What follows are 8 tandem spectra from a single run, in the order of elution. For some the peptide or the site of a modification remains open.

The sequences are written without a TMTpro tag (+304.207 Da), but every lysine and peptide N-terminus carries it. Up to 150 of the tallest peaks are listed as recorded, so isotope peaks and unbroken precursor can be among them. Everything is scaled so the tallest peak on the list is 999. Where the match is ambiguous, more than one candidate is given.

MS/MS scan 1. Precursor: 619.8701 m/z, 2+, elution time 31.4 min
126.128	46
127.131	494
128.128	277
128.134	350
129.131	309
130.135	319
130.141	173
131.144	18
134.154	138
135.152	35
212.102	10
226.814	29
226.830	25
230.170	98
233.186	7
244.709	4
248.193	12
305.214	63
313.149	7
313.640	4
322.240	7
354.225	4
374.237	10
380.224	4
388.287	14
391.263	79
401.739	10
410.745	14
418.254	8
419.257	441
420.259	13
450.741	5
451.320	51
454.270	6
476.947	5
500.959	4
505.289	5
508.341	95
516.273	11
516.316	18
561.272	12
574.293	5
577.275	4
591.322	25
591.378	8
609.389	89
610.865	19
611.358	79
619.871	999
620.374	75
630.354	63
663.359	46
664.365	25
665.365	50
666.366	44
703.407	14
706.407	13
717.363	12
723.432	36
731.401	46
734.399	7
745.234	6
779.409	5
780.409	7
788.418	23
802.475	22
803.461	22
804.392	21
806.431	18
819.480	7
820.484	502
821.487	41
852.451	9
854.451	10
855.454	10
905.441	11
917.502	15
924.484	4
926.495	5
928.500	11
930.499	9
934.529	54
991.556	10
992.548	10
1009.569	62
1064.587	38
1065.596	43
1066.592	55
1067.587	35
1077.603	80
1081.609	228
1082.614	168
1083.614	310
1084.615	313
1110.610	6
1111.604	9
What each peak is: no ion series assigned
Top candidate: unassigned

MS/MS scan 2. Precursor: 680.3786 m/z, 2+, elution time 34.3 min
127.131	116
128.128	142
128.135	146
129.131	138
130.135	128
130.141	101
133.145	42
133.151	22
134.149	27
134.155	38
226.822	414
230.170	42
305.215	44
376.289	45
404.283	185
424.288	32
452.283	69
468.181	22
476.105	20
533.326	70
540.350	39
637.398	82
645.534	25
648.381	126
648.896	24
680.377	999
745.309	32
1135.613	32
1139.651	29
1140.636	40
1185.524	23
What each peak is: no ion series assigned
Top candidate: no reliable match

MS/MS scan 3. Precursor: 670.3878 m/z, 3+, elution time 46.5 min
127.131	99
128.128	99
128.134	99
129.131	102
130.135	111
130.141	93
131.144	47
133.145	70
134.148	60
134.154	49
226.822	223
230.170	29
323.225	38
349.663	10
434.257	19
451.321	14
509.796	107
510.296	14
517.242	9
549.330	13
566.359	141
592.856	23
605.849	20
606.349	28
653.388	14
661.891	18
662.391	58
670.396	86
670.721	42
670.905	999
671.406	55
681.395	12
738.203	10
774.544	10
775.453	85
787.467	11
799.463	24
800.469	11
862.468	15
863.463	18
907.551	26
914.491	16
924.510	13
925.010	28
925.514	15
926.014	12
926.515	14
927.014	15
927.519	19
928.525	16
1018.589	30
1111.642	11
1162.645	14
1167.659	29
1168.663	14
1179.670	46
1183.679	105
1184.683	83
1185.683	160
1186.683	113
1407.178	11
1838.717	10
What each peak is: no ion series assigned
Top candidate: unidentified

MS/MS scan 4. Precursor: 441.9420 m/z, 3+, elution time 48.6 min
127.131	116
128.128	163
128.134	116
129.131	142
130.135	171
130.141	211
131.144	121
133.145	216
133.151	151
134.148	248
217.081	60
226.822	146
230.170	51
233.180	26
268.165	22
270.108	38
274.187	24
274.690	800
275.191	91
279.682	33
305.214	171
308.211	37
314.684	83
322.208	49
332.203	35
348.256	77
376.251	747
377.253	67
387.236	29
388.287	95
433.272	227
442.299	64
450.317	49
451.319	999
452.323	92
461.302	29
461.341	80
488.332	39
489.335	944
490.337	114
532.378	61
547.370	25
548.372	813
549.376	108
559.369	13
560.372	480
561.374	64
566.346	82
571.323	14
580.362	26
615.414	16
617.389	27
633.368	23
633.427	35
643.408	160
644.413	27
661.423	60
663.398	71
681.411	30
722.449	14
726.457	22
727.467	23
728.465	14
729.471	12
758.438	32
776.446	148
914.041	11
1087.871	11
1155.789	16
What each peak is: 451.319 (y1), 548.372 (y2), 274.690 (y2++), 663.398 (y3), 332.203 (y3++), 376.251 (b1), 489.335 (b2), 560.372 (b3), 661.423 (b4), 776.446 (b5), 643.408 (b4-H2O), 758.438 (b5-H2O), 348.256 (a1), 461.341 (a2), 532.378 (a3), 633.427 (a4), 217.081 (internal-TD), 305.214 (tag ion), 127.131 (tag reporter), 128.128 (tag reporter), 128.134 (tag reporter), 129.131 (tag reporter), 130.135 (tag reporter), 130.141 (tag reporter), 131.144 (tag reporter), 133.145 (tag reporter), 133.151 (tag reporter), 134.148 (tag reporter), 275.191 (y2++ isotope), 377.253 (b1 isotope), 452.323 (y1 isotope), 490.337 (b2 isotope), 549.376 (y2 isotope), 561.374 (b3 isotope), 644.413 (b4-H2O isotope)
Top candidate: ALATDPK, 0.85; else something unlisted, 0.15

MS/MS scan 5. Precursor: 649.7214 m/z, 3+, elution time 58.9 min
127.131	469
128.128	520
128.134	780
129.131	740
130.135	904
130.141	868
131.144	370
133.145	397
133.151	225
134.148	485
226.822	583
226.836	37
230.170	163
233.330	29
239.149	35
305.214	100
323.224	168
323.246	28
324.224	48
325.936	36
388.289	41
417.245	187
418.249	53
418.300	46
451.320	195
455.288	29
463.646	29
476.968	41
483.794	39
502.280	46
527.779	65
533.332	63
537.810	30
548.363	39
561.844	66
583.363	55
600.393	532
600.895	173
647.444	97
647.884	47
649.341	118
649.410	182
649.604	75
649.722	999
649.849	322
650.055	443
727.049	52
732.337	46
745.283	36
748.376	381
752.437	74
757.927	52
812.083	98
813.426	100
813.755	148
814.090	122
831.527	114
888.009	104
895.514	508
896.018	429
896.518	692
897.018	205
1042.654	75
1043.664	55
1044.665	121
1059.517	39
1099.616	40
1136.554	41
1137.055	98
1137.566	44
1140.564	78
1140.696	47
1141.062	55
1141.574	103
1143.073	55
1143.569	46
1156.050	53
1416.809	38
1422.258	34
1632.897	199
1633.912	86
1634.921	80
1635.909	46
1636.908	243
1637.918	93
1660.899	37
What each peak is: 451.320 (y1), 647.444 (y3), 324.224 (y3++), 831.527 (y5), 600.393 (y8++), 748.376 (b4), 502.280 (b6++), 1099.616 (b7-NH3), 649.722 (parent+++), 305.214 (tag ion), 127.131 (tag reporter), 128.128 (tag reporter), 128.134 (tag reporter), 129.131 (tag reporter), 130.135 (tag reporter), 130.141 (tag reporter), 131.144 (tag reporter), 133.145 (tag reporter), 133.151 (tag reporter), 134.148 (tag reporter), 600.895 (y8++ isotope), 650.055 (parent+++ isotope)
Top candidate: AQEDVRLPSPVK, 0.65; else something unlisted, 0.35

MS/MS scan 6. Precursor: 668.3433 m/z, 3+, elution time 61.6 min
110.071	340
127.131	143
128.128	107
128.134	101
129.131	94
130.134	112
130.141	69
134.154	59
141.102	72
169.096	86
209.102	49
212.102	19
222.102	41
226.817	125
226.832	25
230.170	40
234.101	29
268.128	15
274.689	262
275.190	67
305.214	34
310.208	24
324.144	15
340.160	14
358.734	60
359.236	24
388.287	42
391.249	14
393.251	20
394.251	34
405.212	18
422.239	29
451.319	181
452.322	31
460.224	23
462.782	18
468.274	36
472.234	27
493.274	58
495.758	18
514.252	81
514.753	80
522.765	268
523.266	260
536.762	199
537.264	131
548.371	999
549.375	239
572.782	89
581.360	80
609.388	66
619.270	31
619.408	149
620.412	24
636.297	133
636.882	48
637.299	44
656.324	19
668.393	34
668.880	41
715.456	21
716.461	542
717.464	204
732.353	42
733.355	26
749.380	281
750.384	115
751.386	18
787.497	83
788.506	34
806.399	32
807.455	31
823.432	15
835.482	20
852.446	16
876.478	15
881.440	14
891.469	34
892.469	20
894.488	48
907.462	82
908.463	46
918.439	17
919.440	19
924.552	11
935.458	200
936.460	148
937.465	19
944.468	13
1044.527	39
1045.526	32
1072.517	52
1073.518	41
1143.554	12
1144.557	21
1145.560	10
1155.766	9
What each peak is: no ion series assigned
Top candidate: none found

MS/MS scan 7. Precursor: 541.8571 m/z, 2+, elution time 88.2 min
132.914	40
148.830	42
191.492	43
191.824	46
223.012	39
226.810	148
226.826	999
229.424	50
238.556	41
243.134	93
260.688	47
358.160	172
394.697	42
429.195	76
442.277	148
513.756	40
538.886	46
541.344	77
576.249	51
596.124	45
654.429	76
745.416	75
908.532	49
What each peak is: no ion series assigned
Top candidate: none found

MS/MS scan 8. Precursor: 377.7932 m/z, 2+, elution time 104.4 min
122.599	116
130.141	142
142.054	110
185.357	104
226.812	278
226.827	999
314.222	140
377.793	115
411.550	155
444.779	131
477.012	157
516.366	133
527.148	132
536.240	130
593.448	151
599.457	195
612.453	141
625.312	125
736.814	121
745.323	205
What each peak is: no ion series assigned
Top candidate: unknown

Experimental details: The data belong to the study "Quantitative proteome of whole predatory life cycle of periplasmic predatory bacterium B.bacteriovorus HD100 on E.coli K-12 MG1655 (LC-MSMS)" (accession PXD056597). Organism of origin: Bdellovibrio bacteriovorus HD100. Experimental condition: strain: HD100 and K-12 MG1655; material: cell pellet; genotype: wild type; medium: Ca/HEPES buffer. The enzyme used for digestion was trypsin. Measurements were performed with Orbitrap Fusion Lumos as the instrument.